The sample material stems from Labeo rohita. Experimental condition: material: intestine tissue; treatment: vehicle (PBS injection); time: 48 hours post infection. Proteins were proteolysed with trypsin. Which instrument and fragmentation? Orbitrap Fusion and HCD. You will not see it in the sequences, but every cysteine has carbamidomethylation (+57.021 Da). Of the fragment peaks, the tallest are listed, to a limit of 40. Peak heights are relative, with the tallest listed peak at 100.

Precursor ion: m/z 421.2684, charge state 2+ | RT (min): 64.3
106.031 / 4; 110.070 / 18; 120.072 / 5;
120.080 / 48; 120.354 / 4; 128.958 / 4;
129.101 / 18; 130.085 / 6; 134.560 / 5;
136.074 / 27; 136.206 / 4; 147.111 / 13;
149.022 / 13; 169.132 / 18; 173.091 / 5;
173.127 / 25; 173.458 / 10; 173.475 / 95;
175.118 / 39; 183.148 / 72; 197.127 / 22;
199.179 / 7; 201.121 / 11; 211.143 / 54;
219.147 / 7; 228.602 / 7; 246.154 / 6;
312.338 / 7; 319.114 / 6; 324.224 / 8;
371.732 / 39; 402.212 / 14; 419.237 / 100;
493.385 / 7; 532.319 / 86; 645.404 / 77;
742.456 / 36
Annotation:
175.118,y1
419.237,y3
532.319,y4
645.404,y5
742.456,y6
371.732,y6(2+)
197.127,b2
402.212,y3-NH3
169.132,a2
183.148,int. PI-CO
211.143,int. PI
324.224,int. PII
120.080,immonium F
Ranked matches:
1) VPIIPFR 99%
Elemental formula: C42H68N10O8 | Calculated monoisotopic mass: 840.5222 Da | Bonds covered: 5 of 6 | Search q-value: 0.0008 | Neutral mass: 840.522 Da | Order not fixed by the main ion series: P5-F6